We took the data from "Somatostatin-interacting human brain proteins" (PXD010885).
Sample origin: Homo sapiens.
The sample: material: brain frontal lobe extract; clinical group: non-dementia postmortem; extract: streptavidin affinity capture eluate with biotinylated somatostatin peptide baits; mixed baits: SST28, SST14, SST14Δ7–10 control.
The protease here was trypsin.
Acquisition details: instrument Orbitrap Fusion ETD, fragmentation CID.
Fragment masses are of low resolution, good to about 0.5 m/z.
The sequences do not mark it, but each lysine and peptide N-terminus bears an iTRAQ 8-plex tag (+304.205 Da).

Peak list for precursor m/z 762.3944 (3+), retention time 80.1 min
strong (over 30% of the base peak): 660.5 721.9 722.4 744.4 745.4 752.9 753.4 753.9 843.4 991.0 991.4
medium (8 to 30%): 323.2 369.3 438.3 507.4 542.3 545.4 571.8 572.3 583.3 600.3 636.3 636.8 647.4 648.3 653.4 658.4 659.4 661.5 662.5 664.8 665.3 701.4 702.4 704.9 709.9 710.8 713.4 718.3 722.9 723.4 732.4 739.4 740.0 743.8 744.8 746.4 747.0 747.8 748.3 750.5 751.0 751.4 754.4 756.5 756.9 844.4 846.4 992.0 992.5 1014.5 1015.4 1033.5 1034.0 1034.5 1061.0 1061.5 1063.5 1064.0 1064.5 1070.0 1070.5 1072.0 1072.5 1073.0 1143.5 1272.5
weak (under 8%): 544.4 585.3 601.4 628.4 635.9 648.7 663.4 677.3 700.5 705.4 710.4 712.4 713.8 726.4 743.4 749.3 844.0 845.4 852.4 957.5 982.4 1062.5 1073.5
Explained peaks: 583.3 [y(5)], 843.4 [y(7)], 957.5 [y(8)], 1014.5 [y(9)], 1143.5 [y(10)], 1272.5 [y(11)], 701.4 [y(12)^2], 369.3 [b(1)^2], 664.8 [b(6)^2], 721.9 [b(7)^2], 636.8 [y(11)^2 or b(5)^2], 1015.4 [y(9) iso1]
Call: KFEEEGNPYYSSAR (prob. 99%)
Elemental formula: C88[13C]14H153N25[15N]2O32 | Calculated monoisotopic mass: 2284.1585 Da | Mass error: +1.2 ppm | Share of listed intensity explained: 12% | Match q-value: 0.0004 | Taxon: Homo sapiens | Precursor neutral mass: 2284.161 Da